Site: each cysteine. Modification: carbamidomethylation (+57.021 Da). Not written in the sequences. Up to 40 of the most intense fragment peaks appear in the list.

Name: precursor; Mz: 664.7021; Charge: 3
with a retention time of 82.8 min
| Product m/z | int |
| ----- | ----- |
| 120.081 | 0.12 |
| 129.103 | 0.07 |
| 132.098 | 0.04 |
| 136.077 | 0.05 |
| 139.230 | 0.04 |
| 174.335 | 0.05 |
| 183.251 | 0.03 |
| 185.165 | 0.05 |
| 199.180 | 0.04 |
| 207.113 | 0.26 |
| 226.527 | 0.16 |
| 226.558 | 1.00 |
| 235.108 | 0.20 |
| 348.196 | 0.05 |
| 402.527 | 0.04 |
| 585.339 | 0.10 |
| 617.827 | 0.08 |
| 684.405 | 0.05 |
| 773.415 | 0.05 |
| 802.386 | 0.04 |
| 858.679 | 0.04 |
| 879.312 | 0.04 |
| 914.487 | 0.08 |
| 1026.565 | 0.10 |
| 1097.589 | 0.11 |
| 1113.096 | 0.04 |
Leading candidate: SFLVTPLHALNDVPEALR
Certainty: 90%
Mods: none | Explained intensity: 38% | Cleavages seen: 8 of 17 | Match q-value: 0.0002 | Precursor neutral mass: 1991.084 Da | Residues whose order the peaks leave open: S1-F2, T5-L7, L10-D12, P14-R18
Explained peaks: 120.081 (F immonium), 207.113 (a2), 235.108 (b2), 348.196 (b3), 585.339 (y5), 617.827 (y11++), 684.405 (y6), 773.415 (y14++), 1026.565 (y9), 1097.589 (y10)

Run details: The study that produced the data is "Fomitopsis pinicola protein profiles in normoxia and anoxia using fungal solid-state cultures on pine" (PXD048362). Source organism: Fomitopsis pinicola. Protein digestion was performed with trypsin. The spectra were recorded on Orbitrap Exploris 480.